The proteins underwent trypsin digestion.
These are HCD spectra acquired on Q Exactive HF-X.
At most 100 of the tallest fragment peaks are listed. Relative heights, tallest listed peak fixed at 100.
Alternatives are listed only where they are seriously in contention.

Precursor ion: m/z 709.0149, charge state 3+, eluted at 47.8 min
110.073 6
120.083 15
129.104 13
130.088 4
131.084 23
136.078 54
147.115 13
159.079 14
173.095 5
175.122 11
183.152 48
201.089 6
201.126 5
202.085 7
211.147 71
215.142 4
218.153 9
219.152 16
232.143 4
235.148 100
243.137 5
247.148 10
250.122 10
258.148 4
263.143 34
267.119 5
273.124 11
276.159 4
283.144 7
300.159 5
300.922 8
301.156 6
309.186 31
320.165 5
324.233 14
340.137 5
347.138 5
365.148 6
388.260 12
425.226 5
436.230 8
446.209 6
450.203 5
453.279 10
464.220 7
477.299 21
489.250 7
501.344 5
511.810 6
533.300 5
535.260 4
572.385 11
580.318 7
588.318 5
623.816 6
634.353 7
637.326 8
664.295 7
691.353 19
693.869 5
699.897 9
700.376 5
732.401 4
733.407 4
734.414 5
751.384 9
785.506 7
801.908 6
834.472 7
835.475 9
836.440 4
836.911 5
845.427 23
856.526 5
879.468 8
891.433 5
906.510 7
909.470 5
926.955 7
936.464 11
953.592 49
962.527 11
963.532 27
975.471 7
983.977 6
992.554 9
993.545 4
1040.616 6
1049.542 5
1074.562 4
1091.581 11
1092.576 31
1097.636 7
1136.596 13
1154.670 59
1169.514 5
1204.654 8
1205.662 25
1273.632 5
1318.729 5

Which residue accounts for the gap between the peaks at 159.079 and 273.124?
The gap amounts to 114.045; the matching residue is asparagine (N) at residue mass 114.043.

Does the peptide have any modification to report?
Negative.

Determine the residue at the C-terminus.
Arginine, i.e. R.

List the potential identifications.
SANYSTDLHSLGQYVQEGR
Certainty: 0.99
Close rivals: none

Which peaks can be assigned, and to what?
imm H = 110.073, a2 = 131.084, imm Y = 136.078, b2 = 159.079, y1 = 175.122, y2 = 232.143, b3 = 273.124, y4 = 489.250, y5 = 588.318, y11++ = 637.326, y12++ = 693.869, y6 = 751.384, y14++ = 801.908, y15-NH3++ = 836.911, y15++ = 845.427, y16++ = 926.955, y8 = 936.464, y17-NH3++ = 975.471, y17++ = 983.977, y9 = 1049.542, y10 = 1136.596, y11 = 1273.632

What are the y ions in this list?
y1, y2, y4, y5, y6, y8, y9, y10, y11, y12, y14, y15, y16 and y17.

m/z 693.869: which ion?
The m/z 693.869 peak is y12++, meaning the last 12 residues (LHSLGQYVQEGR), charge 2+.

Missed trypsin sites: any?
None were missed.